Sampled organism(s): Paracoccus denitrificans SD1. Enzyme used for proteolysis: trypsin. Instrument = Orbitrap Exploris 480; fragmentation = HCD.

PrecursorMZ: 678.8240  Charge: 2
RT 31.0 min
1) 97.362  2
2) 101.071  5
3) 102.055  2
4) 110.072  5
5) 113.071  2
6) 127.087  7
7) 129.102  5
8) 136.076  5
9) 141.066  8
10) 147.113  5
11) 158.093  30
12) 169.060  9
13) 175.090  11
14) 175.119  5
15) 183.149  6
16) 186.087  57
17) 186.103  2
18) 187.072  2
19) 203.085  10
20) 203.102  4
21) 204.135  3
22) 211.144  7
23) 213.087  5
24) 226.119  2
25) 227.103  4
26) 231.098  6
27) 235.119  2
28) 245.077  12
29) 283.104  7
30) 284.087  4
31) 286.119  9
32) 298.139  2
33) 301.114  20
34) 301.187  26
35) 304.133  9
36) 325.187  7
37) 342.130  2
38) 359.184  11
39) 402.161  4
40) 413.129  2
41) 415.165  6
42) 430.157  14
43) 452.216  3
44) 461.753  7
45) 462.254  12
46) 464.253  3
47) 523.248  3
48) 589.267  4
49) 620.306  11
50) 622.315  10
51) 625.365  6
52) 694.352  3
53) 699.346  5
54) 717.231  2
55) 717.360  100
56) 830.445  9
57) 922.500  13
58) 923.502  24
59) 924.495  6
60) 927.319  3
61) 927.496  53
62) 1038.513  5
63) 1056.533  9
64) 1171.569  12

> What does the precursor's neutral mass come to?
1355.633 Da, calculated as (m/z − 1.00728) × 2.

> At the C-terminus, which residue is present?
Residue: lysine (K).

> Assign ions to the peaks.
{"147.113": "y1+", "452.216": "y4+", "620.306": "y6+", "717.360": "y7+", "359.184": "y7++", "830.445": "y8+", "927.496": "y9+", "464.253": "y9++", "1056.533": "y10+", "1171.569": "y11+", "186.087": "b2+", "301.114": "b3+", "430.157": "b4+", "129.102": "y1-H2O+", "699.346": "y7-H2O+", "169.060": "b2-NH3+", "283.104": "b3-H2O+", "284.087": "b3-NH3+", "413.129": "b4-NH3+", "158.093": "a2+", "402.161": "a4+", "183.149": "internal PL-CO", "187.072": "internal AD", "211.144": "internal PL", "227.103": "internal EP", "245.077": "internal DE", "342.130": "internal DEP", "102.055": "immonium E"}

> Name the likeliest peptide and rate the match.
1) NADEPLPPASMSK 99%

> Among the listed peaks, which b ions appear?
b2, b3 and b4.

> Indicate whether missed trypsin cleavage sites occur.
Count: 0.

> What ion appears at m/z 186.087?
At m/z 186.087 the ion is b2+, which denotes the first 2 residues (NA), charge 1+.